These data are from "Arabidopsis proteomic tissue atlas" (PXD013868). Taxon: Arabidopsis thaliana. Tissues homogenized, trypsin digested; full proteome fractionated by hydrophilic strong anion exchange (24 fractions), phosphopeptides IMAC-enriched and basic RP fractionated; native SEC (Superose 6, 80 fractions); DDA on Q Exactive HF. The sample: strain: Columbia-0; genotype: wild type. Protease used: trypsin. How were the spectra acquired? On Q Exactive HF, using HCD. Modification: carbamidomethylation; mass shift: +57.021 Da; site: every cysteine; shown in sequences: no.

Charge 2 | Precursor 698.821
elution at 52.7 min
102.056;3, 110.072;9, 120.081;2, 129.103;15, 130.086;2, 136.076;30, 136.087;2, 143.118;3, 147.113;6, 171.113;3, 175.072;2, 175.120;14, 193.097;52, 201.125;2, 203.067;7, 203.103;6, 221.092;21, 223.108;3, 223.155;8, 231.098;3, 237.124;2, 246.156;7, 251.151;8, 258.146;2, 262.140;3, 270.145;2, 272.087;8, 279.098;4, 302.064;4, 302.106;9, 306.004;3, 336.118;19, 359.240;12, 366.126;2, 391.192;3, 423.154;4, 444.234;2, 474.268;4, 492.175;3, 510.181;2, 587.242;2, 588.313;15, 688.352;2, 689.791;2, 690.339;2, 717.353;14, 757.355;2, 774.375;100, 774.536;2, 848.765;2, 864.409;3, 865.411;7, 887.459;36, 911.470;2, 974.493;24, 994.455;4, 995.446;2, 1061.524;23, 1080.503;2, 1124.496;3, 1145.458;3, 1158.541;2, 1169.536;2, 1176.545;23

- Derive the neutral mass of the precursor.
  1395.627 Da = 2 × (m/z − 1.00728).

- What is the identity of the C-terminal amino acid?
  Arginine, i.e. R.

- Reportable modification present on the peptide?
  No reportable modification.

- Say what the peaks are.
  175.120 = y1; 246.156 = y2; 359.240 = y3; 474.268 = y4; 588.313 = y5; 717.353 = y6; 774.375 = y7; 887.459 = y8; 444.234 = y8++; 974.493 = y9; 1061.524 = y10; 1176.545 = y11; 221.092 = b2; 336.118 = b3; 423.154 = b4; 510.181 = b5; 757.355 = y7-NH3; 1158.541 = y11-H2O; 492.175 = b5-H2O; 193.097 = a2; 143.118 = internal LG-CO; 171.113 = internal LG; 175.072 = internal SS; 201.125 = internal SL; 203.067 = internal DS; 258.146 = internal SLG; 279.098 = internal YD; 102.056 = imm. E; 136.076 = imm. Y

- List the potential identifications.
  GYDSSLGENDLAR (0.99)

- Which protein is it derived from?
  Gb|AAF69708.1 (Q9FLI6), residues 199 to 211 (shared; other genes: 3).

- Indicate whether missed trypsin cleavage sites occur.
  No.

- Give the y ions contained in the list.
  y1, y2, y3, y4, y5, y6, y7, y8, y9, y10 and y11.

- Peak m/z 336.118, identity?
  m/z 336.118, ion b3, the first 3 residues (GYD), charge 1+.